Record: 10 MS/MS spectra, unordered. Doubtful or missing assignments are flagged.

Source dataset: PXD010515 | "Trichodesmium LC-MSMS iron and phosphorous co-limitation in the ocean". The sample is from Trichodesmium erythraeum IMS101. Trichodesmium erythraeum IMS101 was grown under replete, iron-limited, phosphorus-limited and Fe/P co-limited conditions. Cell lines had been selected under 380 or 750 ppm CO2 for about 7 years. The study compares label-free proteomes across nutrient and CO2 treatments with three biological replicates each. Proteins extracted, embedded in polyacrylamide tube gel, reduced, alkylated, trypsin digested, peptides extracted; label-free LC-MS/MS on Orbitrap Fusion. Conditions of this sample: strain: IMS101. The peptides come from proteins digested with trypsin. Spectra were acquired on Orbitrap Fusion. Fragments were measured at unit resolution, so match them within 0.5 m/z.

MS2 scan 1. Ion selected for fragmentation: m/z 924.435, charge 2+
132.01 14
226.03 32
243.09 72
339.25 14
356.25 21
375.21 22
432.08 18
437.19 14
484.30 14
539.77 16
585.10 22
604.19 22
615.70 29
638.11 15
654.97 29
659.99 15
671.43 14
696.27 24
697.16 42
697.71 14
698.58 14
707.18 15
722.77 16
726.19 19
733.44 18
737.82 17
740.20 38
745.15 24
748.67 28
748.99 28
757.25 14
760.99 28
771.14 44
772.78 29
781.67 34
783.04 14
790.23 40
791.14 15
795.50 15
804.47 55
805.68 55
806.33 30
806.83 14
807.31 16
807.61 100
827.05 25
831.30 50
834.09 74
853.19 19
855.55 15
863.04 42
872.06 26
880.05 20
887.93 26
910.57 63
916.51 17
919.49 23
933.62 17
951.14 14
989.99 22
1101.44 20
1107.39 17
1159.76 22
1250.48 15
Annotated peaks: 226.03 (b2-NH3), 243.09 (b2), 339.25 (b3-NH3), 356.25 (b3), 375.21 (y3), 696.27 (b6-H2O), 697.16 (b6-NH3), 804.47 (y7), 919.49 (y8)
Candidates, best first: {"NQIDQDNTN[+0.9840]STQIIDK": "favoured"}
Precursor neutral mass: 1846.855 Da

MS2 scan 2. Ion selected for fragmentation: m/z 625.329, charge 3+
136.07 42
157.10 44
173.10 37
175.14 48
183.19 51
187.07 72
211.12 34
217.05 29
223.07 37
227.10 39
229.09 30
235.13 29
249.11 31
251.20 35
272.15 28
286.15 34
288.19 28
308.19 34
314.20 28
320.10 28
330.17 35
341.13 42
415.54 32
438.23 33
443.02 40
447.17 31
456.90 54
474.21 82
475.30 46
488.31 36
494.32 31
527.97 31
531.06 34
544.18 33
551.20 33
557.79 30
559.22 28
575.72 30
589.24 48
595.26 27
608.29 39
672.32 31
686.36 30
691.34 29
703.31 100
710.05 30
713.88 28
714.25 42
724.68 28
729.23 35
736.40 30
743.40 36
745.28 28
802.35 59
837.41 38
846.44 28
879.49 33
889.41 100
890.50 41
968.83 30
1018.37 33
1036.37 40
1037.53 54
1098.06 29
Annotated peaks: 157.10 (y1-H2O), 173.10 (b2), 175.14 (y1), 286.15 (b3), 288.19 (y2), 474.21 (y4), 575.72 (y10++), 589.24 (y5), 691.34 (b13-H2O++), 703.31 (y6), 745.28 (y13++), 802.35 (y7), 837.41 (b8), 879.49 (y16++), 889.41 (y8), 890.50 (y8 13C), 1036.37 (y9)
Candidates, best first: {"DGIVEPIIFSVNDGELR with an M+1 precursor": "secure"}
Calculated mass: 1871.9629 Da
Share of listed intensity explained: 33%
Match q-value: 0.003
From protein: Glycosyl transferase, group 1 (Tery_1360, Q116A2)
Precursor neutral mass: 1872.965 Da (M+1 peak)

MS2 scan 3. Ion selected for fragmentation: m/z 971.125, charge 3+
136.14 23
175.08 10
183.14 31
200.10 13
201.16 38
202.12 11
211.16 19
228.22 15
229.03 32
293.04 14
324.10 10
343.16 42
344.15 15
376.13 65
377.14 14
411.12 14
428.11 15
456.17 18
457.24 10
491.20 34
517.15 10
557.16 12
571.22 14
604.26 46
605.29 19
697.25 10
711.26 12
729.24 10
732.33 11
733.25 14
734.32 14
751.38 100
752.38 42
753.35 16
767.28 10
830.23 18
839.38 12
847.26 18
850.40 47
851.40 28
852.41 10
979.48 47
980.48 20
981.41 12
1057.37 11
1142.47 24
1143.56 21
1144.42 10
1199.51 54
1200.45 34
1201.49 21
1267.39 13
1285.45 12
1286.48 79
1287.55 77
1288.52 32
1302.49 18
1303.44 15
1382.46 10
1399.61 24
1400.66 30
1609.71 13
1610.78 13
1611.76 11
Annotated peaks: 136.14 (imm. Y), 175.08 (y1), 201.16 (a2), 211.16 (b2-H2O), 229.03 (b2), 343.16 (b3), 376.13 (y3), 377.14 (y3 13C), 456.17 (b4), 491.20 (y4), 571.22 (b5), 604.26 (y5), 605.29 (y5 13C), 711.26 (b7-H2O), 729.24 (b7), 733.25 (y6-H2O), 734.32 (y6-NH3), 751.38 (y6), 752.38 (y6 13C), 839.38 (b8-H2O), 850.40 (y7), 851.40 (y7 13C), 979.48 (y8), 980.48 (y8 13C), 1142.47 (y9), 1143.56 (y9 13C), 1199.51 (y10), 1200.45 (y10 13C), 1285.45 (b12-NH3 or y23++), 1286.48 (y11), 1287.55 (y11 13C), 1302.49 (b12), 1303.44 (b12 13C), 1399.61 (y12), 1609.71 (y14), 1610.78 (y14 13C)
Candidates, best first: {"DLNIN[+0.9840]GTQDSNEPIISGYEVFLDSNR": "probable", "DLN[+0.9840]INGTQDSNEPIISGYEVFLDSNR": "outside chance"}
Too few site-determining ions to place the modification firmly.
Calculated mass: 2910.3519 Da
Share of listed intensity explained: 73%
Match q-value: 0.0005
From protein: Cna B-type (Tery_3498, Q10YT6)
Precursor neutral mass: 2910.353 Da

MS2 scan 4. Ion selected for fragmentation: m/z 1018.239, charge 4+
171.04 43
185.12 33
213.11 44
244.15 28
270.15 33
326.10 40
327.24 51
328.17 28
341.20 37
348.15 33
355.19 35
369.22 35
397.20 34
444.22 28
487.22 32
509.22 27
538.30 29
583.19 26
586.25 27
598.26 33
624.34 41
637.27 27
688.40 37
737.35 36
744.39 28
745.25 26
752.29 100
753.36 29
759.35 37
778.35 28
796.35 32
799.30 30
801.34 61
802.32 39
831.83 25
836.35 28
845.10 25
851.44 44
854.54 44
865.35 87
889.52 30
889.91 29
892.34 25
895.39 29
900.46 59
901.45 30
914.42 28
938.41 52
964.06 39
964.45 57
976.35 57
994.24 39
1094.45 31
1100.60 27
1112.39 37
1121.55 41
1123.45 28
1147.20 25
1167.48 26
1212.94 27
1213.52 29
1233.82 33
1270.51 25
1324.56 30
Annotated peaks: 244.15 (y2), 348.15 (b3), 538.30 (y4), 637.27 (y5), 752.29 (y6), 753.36 (y6 13C), 778.35 (y20+++ or b7-H2O), 796.35 (b7), 865.35 (y7), 895.39 (b8), 964.45 (y8), 1324.56 (a13)
Candidates, best first: {"LSM[+15.9949]IGYDVVTAADGEEALETFHNTTPDLVVLDVMM[+31.9898]PK": "outside chance", "LSM[+15.9949]IGYDVVTAADGEEALETFHNTTPDLVVLDVM[+31.9898]MPK": "outside chance"}
Too few site-determining ions to place the modification firmly.
Precursor neutral mass: 4068.927 Da

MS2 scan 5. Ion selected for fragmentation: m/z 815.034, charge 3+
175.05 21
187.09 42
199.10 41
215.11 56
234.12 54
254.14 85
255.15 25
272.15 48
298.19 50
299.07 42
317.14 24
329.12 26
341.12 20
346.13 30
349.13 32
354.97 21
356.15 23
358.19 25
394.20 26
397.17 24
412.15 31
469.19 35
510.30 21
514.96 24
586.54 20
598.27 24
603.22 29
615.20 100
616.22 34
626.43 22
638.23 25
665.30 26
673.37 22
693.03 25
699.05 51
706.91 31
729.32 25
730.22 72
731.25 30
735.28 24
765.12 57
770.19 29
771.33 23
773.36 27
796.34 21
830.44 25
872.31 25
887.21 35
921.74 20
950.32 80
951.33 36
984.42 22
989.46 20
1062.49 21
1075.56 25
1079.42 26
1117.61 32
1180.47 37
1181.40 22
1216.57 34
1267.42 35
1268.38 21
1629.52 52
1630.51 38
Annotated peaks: 175.05 (y3++), 187.09 (a2), 215.11 (b2), 234.12 (y2), 254.14 (b3-H2O), 272.15 (b3), 349.13 (y3), 598.27 (y5-NH3), 615.20 (y5), 616.22 (y5 13C), 673.37 (a8), 730.22 (y6), 731.25 (y6 13C), 796.34 (b9-H2O), 872.31 (y15++), 950.32 (y8), 951.33 (y8 13C), 1079.42 (y9), 1180.47 (y10), 1181.40 (y10 13C), 1267.42 (y11), 1268.38 (y11 13C), 1629.52 (y14), 1630.51 (y14 13C)
Candidates, best first: {"ITGLGGTTIGSW[+31.9898]STEGYDHEDSK": "probable"}
Calculated mass: 2442.0823 Da
Share of listed intensity explained: 47%
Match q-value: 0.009
From protein: Flavodoxin (fld, O52659)
Precursor neutral mass: 2442.080 Da

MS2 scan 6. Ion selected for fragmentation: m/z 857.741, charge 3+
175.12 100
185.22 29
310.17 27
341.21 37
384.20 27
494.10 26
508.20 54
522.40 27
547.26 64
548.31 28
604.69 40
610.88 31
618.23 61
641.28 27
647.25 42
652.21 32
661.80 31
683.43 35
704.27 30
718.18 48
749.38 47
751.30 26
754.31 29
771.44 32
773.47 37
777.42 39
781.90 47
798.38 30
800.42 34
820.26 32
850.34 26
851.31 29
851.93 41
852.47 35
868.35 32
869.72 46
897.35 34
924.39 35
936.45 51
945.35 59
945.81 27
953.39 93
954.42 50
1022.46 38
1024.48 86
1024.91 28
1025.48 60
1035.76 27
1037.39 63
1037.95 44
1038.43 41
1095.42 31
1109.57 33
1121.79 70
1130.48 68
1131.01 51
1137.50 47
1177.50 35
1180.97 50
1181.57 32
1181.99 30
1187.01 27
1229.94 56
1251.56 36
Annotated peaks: 175.12 (y1), 547.26 (y5), 548.31 (y5 13C), 618.23 (y6), 683.43 (b7), 718.18 (b14++), 749.38 (y7), 945.35 (y18++), 953.39 (y9), 954.42 (y9 13C), 1024.48 (y10), 1037.39 (y20++), 1095.42 (y21++), 1130.48 (y22++), 1137.50 (y11), 1180.97 (y23++), 1229.94 (y24++)
Candidates, best first: {"IPTADNASVVADEILAGFMAGSIDR + a calcium ion in place of two protons (+37.947 Da) (site open)": "probable"}
From protein: ATP synthase gamma chain (atpG, Q112Z7)
Precursor neutral mass: 2570.201 Da

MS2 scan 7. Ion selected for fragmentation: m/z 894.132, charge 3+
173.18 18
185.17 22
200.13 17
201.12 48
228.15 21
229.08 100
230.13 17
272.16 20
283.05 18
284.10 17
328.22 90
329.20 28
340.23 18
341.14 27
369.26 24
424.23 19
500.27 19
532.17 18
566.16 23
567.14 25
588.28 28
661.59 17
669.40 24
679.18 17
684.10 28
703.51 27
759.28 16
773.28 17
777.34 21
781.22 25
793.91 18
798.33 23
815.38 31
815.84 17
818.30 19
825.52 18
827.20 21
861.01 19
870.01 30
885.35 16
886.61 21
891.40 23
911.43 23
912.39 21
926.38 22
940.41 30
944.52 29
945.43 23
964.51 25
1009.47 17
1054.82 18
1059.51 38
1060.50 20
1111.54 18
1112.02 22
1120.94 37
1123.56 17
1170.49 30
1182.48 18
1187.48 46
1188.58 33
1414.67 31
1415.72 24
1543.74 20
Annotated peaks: 201.12 (a2), 229.08 (b2), 328.22 (b3), 588.28 (y5), 815.38 (y7), 944.52 (y8), 1059.51 (y9), 1060.50 (y9 13C), 1111.54 (y20-H2O++), 1120.94 (y20++), 1170.49 (y10-NH3), 1187.48 (y10), 1188.58 (y10 13C), 1414.67 (y12), 1415.72 (y12 13C), 1543.74 (y13)
Candidates, best first: {"DLVIPN[+0.9840]GVNTLENIQDENLVNSLR": "favoured", "DLVIPNGVN[+0.9840]TLENIQDENLVNSLR": "outside chance", "DLVIPNGVNTLEN[+0.9840]IQDENLVNSLR": "outside chance"}
Too few site-determining ions to place the modification firmly.
From protein: Glycosyl transferase, group 1 (Tery_2067, Q113L6)
Precursor neutral mass: 2679.374 Da

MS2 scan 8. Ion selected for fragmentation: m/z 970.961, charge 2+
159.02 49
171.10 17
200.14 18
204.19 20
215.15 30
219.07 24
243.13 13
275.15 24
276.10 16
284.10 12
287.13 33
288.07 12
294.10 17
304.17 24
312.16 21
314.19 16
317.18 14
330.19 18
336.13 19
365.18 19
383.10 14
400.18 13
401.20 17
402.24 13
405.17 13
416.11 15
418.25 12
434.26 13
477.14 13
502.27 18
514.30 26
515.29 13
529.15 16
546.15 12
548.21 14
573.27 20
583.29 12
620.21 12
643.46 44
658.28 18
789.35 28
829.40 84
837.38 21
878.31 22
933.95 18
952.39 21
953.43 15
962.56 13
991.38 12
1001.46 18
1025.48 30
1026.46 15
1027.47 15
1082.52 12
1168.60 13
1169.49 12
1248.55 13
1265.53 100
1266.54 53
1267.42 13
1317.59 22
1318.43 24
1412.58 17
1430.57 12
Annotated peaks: 204.19 (y2), 215.15 (a2), 243.13 (b2), 275.15 (y3), 312.16 (b3-H2O), 330.19 (b3), 383.10 (b4-H2O), 401.20 (b4), 502.27 (y5), 529.15 (b5), 573.27 (y6), 658.28 (b6-H2O), 789.35 (y8), 952.39 (y9), 953.43 (y9 13C), 1168.60 (y11), 1169.49 (y11 13C), 1248.55 (y12-NH3), 1265.53 (y12), 1266.54 (y12 13C), 1412.58 (y13)
Candidates, best first: {"EISAQFPSEYSEANLAGK": "probable"}
Calculated mass: 1939.9163 Da
Share of listed intensity explained: 37%
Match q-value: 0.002
From protein: Trigger factor (tig, Q118P4)
Precursor neutral mass: 1939.907 Da

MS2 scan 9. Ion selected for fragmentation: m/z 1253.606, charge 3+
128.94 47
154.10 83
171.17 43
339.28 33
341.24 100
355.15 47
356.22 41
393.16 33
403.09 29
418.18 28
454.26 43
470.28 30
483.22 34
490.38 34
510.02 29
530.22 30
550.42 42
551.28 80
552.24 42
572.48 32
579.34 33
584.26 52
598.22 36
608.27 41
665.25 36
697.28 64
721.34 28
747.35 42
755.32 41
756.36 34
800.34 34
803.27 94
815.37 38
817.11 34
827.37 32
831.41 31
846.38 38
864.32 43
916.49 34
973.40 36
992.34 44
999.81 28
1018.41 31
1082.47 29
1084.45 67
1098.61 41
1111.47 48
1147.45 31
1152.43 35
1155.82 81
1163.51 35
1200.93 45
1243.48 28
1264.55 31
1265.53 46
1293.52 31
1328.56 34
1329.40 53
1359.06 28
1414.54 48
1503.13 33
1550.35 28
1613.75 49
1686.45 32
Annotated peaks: 341.24 (b3), 403.09 (y4-NH3), 598.22 (b6), 608.27 (y6), 697.28 (b7), 721.34 (y13++), 755.32 (y7), 1082.47 (y21-NH3++), 1264.55 (b25++), 1328.56 (y12)
Candidates, best first: {"QDPGTVVFFNADGETLGQVNVGALPDM[+15.9949]LTFTSDGTK with an M+1 precursor": "uncertain"}
Precursor neutral mass: 3757.796 Da (M+1 peak)

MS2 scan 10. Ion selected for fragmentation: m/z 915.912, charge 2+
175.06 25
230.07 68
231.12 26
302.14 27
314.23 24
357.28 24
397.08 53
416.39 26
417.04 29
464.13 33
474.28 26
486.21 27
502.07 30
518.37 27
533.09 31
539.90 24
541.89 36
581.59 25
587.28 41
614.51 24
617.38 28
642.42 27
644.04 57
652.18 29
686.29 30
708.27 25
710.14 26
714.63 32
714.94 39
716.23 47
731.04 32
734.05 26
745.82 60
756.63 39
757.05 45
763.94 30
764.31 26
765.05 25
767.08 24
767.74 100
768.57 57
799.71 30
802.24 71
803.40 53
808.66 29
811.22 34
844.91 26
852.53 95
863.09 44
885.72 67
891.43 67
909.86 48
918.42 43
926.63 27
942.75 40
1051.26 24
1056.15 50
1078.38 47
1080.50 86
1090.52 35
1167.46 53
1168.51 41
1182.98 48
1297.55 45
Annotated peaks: 175.06 (y1), 230.07 (b2), 417.04 (b4-NH3), 587.28 (y5), 716.23 (y6), 803.40 (y7), 1080.50 (y9), 1167.46 (y10), 1168.51 (y10 13C)
Candidates, best first: {"DNFGTESYNSEGLIQ[+0.9840]R": "favoured", "DNFGTESYN[+0.9840]SEGLIQR": "outside chance"}
Too few site-determining ions to place the modification firmly.
From protein: Delta-aminolevulinic acid dehydratase (Tery_4608, Q10VZ2)
Precursor neutral mass: 1829.809 Da